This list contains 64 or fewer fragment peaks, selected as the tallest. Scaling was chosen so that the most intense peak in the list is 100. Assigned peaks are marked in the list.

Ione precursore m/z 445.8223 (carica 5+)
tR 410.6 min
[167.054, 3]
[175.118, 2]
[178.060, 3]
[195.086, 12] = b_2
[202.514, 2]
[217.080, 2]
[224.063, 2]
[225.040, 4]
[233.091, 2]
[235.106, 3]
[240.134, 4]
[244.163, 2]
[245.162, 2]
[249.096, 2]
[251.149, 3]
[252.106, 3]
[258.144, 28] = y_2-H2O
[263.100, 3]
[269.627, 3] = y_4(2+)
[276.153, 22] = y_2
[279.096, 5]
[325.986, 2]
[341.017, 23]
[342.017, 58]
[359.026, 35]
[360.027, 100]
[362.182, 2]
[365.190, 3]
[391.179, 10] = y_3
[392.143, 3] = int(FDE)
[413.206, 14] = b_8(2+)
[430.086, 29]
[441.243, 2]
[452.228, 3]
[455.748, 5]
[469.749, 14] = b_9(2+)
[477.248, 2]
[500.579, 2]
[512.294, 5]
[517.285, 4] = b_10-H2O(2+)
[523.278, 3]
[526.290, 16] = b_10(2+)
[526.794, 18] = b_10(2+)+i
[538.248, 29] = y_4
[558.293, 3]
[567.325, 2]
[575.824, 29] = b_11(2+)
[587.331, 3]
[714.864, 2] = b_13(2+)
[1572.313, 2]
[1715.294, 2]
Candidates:
1. GHSGLVHHILVYDC[+57.0215]VFDEK | firm, 99%
PTMs: carbamidomethylation on C14
Formula: C100H149N27O29S
Theoretical neutral mass: 2224.0735 Da
Bonds covered: 9 of 18
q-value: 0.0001
Observed mass: 2224.075 Da

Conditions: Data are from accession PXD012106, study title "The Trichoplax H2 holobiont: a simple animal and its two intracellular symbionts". Sample organism: Trichoplax sp. H2. Recorded for this sample: material: whole animals. For digestion, trypsin was used. Instrument: Q Exactive, HCD.